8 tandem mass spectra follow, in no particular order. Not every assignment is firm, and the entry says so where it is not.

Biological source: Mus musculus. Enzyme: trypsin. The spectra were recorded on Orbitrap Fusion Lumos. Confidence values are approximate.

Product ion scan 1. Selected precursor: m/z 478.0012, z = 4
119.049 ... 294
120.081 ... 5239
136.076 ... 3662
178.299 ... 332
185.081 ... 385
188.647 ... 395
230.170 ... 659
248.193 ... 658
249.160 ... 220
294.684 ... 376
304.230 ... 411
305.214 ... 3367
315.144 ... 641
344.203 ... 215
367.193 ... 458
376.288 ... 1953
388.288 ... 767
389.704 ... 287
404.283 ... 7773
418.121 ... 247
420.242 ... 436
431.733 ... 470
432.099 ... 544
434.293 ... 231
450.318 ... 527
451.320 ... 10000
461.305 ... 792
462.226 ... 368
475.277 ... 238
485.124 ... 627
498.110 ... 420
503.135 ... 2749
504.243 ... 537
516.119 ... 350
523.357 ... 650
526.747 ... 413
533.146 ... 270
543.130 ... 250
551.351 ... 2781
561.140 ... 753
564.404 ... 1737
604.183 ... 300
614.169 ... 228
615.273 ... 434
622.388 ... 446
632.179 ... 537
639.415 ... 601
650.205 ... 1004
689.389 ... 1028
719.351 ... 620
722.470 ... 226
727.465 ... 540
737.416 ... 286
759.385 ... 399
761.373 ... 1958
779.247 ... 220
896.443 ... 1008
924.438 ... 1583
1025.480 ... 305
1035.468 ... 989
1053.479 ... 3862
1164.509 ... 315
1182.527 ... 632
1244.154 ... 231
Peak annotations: y1 (451.32), y2 (564.40), y3 (727.47), b1 (404.28), b2 (551.35), b3 (622.39), b4 (761.37), b5 (924.44), b6 (1053.48), b7 (1182.53), y1-17 (434.29), y4-17^2 (420.24), b6-18 (1035.47), b7-18 (1164.51), a1 (376.29), a2 (523.36), a5 (896.44), a6 (1025.48), internal D[Cation:Al]YE (432.10), internal AD[Cation:Al]YE (503.14), internal D[Cation:Al]YEE (561.14), immonium F (120.08), immonium Y (136.08), cleaved tag (305.21)
Assignment: [TMTpro]-VFADYEEYIK[TMTpro] + an aluminium ion in place of three protons (+23.958 Da) (site open), fairly confident

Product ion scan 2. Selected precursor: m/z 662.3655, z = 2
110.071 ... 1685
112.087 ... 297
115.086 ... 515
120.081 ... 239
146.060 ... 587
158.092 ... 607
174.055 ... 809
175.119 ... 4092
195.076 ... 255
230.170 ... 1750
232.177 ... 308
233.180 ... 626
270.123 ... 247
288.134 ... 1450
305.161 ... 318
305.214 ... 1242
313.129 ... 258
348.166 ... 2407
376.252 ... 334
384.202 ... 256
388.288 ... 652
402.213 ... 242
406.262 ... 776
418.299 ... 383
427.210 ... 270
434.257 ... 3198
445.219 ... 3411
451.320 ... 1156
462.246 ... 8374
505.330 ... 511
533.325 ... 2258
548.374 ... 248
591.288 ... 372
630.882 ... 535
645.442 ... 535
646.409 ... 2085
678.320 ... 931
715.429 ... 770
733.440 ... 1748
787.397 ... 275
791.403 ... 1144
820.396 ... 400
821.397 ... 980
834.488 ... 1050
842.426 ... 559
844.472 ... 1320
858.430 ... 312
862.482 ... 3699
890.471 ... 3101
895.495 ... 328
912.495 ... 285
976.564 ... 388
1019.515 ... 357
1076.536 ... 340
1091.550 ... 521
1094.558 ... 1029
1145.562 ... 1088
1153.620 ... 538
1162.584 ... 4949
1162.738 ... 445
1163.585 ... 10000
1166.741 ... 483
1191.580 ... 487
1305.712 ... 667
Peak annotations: y1 (175.12), y3 (462.25), y4 (591.29), y5 (678.32), y6 (791.40), y7 (890.47), b1 (434.26), b2 (533.33), b3 (646.41), b4 (733.44), b5 (862.48), y1-17 (158.09), y2-17 (348.17), y3-17 (445.22), b4-18 (715.43), b5-18 (844.47), a1 (406.26), a2 (505.33), a5 (834.49), internal PW[Trp->Kynurenin] (288.13), immonium R-17 (112.09), cleaved tag (305.21)
Assignment: [TMTpro]-EVLSEPW[Trp->Kynurenin]R, fairly confident
Intensity explained: 55%

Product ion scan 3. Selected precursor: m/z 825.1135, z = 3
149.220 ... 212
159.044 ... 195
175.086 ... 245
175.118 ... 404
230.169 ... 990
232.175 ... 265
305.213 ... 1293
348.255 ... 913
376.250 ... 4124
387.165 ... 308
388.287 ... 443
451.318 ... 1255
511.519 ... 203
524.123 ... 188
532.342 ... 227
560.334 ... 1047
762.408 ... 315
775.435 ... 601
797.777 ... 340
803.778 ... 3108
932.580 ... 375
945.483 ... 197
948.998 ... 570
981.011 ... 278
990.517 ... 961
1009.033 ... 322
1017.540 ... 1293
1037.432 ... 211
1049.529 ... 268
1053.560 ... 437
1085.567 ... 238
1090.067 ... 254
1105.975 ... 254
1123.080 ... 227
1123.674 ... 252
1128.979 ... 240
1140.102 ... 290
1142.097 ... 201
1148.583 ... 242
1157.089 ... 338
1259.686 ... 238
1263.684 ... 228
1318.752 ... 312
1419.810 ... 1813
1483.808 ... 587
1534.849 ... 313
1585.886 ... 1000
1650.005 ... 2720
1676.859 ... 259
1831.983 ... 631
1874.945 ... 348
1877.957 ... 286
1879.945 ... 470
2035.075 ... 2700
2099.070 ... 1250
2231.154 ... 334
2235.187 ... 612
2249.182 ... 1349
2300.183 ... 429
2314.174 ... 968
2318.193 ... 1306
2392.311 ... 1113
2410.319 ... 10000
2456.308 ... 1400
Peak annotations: y1 (451.32), y10 (1483.81), b1 (376.25), b3 (560.33), b4 (762.41), b6 (990.52), b8 (1148.58), y5-64 (932.58), y9-64 (1318.75), y10-64 (1419.81), a1 (348.26), a3 (532.34), prec-64^3 (803.78), cleaved tag (305.21)
Assignment: [TMTpro]-APSW[Oxidation]IDTGLSEM[Oxidation]RLEK[TMTpro], tentative

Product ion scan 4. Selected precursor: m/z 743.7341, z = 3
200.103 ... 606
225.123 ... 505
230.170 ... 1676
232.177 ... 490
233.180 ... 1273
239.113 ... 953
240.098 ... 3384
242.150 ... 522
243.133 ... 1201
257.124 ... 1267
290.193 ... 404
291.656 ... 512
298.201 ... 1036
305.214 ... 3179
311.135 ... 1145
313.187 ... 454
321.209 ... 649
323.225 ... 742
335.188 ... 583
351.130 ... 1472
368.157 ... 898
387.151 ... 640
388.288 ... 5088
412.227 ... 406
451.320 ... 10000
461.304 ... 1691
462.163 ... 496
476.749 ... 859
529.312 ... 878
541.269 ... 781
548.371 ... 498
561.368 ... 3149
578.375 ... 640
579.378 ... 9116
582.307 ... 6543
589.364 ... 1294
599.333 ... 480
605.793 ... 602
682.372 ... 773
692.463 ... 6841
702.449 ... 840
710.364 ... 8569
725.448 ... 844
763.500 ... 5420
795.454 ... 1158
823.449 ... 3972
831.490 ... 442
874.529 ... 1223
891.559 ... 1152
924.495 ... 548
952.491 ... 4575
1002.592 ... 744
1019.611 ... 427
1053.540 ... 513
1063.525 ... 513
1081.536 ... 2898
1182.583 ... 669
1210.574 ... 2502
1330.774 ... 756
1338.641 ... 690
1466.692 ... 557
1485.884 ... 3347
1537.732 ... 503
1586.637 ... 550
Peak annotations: y1 (451.32), y2 (579.38), y2^2 (290.19), y3 (692.46), y4 (763.50), y5 (891.56), y6 (1019.61), b2 (582.31), b2^2 (291.66), b3 (710.36), b4 (823.45), b4^2 (412.23), b5 (952.49), b5^2 (476.75), b6 (1081.54), b6^2 (541.27), b7 (1210.57), b7^2 (605.79), b8 (1338.64), b9 (1466.69), b10 (1537.73), y2-18 (561.37), y5-17 (874.53), y6-17 (1002.59), b6-18 (1063.53), a3 (682.37), a4 (795.45), a5 (924.50), a6 (1053.54), a7 (1182.58), internal QA (200.10), internal LE-18 (225.12), internal QL (242.15), internal LE (243.13), internal QQ (257.12), internal QAL (313.19), internal EEQ (387.15), cleaved tag (305.21)
Assignment: C[+45.9877]K[+304.2071]QLEEEQQALQK[+304.2071], fairly confident

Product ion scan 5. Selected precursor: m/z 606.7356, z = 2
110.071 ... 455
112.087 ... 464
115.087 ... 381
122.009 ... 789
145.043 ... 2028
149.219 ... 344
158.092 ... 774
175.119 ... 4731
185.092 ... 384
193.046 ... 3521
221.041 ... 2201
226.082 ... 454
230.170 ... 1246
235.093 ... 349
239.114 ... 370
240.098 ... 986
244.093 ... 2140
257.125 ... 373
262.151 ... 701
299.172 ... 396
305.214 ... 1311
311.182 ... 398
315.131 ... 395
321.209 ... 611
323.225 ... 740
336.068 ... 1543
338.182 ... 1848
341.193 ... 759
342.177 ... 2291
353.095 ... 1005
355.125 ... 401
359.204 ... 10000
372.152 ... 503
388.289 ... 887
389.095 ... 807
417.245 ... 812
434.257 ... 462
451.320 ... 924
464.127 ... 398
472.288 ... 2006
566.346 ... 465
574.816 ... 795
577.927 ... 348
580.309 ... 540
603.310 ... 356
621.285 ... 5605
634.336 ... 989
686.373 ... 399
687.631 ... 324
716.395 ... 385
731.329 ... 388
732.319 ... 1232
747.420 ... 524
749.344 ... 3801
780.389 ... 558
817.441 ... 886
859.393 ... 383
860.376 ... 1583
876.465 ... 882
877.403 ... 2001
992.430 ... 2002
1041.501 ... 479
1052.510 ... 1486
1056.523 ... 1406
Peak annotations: y1 (175.12), y2 (262.15), y3 (359.20), y4 (472.29), y5 (621.29), y6 (749.34), y7 (877.40), y8 (992.43), b2 (221.04), b3 (336.07), b4 (464.13), y1-17 (158.09), y3-18 (341.19), y3-17 (342.18), y6-18 (731.33), y6-17 (732.32), y7-18 (859.39), y7-17 (860.38), a1 (122.01), a2 (193.05), internal PS (185.09), internal DQ (244.09), internal QQ (257.13), internal ADQ (315.13), internal DQQ (372.15), immonium R-17 (112.09)
Assignment: C[+45.9877]ADQQC[+45.9877]IPSR, fairly confident

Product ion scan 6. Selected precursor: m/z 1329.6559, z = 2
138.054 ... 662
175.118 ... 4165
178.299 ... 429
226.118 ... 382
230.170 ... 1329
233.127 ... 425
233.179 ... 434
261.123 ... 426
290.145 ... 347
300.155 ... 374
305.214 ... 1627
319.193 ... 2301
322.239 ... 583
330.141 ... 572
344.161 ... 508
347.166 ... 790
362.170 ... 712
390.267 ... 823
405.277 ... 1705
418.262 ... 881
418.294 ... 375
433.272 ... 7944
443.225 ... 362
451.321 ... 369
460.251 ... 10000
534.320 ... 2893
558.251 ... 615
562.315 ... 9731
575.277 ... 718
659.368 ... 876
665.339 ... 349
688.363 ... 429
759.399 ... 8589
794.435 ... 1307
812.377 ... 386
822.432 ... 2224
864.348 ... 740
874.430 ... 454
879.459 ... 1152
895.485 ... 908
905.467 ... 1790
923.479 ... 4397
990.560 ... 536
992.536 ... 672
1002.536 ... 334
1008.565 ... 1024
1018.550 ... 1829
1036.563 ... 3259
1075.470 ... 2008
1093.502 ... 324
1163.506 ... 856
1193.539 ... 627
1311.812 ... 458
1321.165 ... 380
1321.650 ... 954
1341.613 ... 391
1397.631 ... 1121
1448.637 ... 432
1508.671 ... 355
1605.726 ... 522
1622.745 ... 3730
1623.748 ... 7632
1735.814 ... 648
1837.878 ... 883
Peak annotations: y1 (175.12), y2 (290.15), y3 (347.17), y4 (460.25), y5 (575.28), y6 (688.36), y7 (759.40), y8 (874.43), y10 (1193.54), y12 (1397.63), y14 (1622.75), y15 (1735.81), b1 (433.27), b2 (562.32), b3 (659.37), b4 (822.43), b5 (923.48), b6 (1036.56), y3-17 (330.14), y4-17 (443.23), y5-17 (558.25), y9-17 (1075.47), y13-17 (1508.67), y14-17 (1605.73), b5-18 (905.47), b6-18 (1018.55), a1 (405.28), a2 (534.32), a4 (794.44), a5 (895.49), a6 (1008.57), internal PQ (226.12), internal PY-28 (233.13), internal PY (261.12), internal DAL (300.16), internal PYT-18 (344.16), internal PYT (362.17), cleaved tag (305.21)
Assignment: [TMTpro]-QEPYTLPQGFTW[Dioxidation]DALDLGDR, fairly confident
Intensity explained: 77%

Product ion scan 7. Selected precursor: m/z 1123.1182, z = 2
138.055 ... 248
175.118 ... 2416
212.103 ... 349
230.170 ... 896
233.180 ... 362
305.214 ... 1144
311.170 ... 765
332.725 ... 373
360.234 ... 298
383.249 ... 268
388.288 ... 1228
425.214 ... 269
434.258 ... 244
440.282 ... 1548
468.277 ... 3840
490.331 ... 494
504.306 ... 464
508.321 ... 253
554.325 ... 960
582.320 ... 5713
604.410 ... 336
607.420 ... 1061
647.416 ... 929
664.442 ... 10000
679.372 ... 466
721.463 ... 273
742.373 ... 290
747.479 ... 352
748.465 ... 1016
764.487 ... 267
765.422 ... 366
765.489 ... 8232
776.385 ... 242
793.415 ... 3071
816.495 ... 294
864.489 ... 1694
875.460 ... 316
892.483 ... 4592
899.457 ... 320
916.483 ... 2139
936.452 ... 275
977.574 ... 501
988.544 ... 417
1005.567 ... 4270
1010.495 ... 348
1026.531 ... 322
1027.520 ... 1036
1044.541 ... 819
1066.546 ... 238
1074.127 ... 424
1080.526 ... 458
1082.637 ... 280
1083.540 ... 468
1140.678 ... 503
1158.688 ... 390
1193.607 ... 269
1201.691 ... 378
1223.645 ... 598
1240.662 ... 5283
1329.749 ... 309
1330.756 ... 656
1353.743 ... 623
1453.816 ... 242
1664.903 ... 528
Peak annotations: y1 (175.12), y2 (607.42), y3 (664.44), y4 (765.49), y5 (916.48), y6 (1044.54), y8 (1240.66), y9 (1353.74), b1 (468.28), b2 (582.32), b3 (679.37), b4 (793.42), b5 (892.48), b6 (1005.57), b8 (1201.69), b9 (1329.75), y3-17 (647.42), y4-18 (747.48), y4-17 (748.47), y5-17 (899.46), y6-18 (1026.53), y6-17 (1027.52), y8-17 (1223.65), b4-17 (776.39), b5-17 (875.46), b6-17 (988.54), a1 (440.28), a2 (554.33), a4 (765.42), a5 (864.49), a6 (977.57), internal NP (212.10), internal PNV (311.17), internal NPNV (425.21), internal GK[+304.2071] (490.33), internal C[+47.9847]TGK[+304.2071] (742.37), cleaved tag (305.21)
Assignment: [+304.2071]-YNPNVLPVQC[+47.9847]TGK[+304.2071]R, tentative

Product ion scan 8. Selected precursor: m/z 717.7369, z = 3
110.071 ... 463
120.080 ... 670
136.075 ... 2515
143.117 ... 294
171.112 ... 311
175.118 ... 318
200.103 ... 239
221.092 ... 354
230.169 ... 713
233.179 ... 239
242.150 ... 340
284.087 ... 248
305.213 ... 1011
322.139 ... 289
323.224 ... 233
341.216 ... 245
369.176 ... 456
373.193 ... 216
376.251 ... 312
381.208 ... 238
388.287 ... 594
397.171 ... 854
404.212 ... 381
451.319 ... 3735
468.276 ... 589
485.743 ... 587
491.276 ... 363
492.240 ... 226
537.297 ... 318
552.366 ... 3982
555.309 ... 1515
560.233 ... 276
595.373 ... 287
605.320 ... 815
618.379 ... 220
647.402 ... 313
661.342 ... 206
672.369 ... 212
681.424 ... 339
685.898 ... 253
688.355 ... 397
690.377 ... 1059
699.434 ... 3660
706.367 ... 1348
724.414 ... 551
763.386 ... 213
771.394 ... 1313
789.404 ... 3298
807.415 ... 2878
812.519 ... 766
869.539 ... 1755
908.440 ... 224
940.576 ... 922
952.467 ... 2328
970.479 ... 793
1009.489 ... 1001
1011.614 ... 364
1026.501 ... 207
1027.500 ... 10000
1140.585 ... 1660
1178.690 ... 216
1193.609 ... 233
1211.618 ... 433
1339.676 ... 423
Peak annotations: y1 (451.32), y2 (552.37), y3 (699.43), y4 (812.52), y5 (869.54), y6 (940.58), y7 (1011.61), b1 (376.25), b2 (491.28), b3 (605.32), b4 (706.37), b5 (807.42), b6 (970.48), b7 (1027.50), b8 (1140.59), b9 (1211.62), b11 (1339.68), y3-18 (681.42), y3-18^2 (341.22), b4-18 (688.36), b5-18 (789.40), b6-18 (952.47), b7-18 (1009.49), b9-18 (1193.61), internal GL-28 (143.12), internal GL (171.11), internal AAG (200.10), internal YG (221.09), internal GLA (242.15), internal TYG (322.14), immonium F (120.08), immonium Y (136.08), cleaved tag (305.21)
Assignment: [TMTpro]-AN[Deamidated]NTTYGLAAGLFTK[TMTpro], fairly confident / [TMTpro]-ANN[Deamidated]TTYGLAAGLFTK[TMTpro], doubtful
Intensity explained: 78%